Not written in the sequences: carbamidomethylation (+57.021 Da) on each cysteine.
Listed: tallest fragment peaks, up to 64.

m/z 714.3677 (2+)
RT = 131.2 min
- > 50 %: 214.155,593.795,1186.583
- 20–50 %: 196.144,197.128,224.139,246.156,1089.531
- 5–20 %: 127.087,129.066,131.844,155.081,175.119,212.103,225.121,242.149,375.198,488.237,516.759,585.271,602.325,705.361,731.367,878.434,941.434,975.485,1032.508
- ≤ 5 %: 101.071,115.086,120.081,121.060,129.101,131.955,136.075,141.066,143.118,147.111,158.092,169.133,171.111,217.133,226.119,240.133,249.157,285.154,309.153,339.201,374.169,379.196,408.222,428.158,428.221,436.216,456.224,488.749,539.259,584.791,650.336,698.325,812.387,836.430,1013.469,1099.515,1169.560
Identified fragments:
y11++	593.795
y11	1186.583
a2	214.155
y2	246.156
b2-H2O	224.139
y10	1089.531
b2	242.149
y8	975.485
internal PGG	212.103
y5	602.325
internal PG	155.081
y9	1032.508
y1	175.119
y6	731.367
y7	878.434
y3	375.198
internal PG-CO	127.087
y9++	516.759
precursor-H2O++	705.361
b2-NH3	225.121
F immonium	120.081
internal PGGPF	456.224
y1-NH3	158.092
y11-H2O++	584.791
a1	101.071
b3	339.201
y11-NH3	1169.560
b4-NH3	379.196
y12++	650.336
internal PFE	374.169
b5-NH3	436.216
internal PGGP	309.153
Peptide: QLPGGPFENLEAR
Estimated probability: 99%
Other possibilities: none found
Theoretical neutral mass: 1426.7205 Da; Explained intensity: 77%; Cleavages seen: 11 of 12; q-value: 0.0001; Precursor neutral mass: 1426.721 Da; Order not shown by the fragments: N9-L10

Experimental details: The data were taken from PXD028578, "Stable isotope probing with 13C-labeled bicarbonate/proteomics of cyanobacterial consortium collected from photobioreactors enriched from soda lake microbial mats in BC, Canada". Cell pellets lysed in SDT buffer with bead beating and heating; FASP tryptic digestion; nanoLC on 50 cm PepMap C18 column, 260 min gradient, Q Exactive Plus Orbitrap; 13C/12C of peptides by Calis-p. Conditions of this sample: organism: cyanobacterial consortium (Candidatus Phormidium alkaliphilum with heterotrophic bacteria); material: cell pellet; treatment: 13C-bicarbonate (2% 13C); setting: stirred photobioreactor, 16:8 h light:dark. The enzyme used for digestion was trypsin. Fragmented using HCD.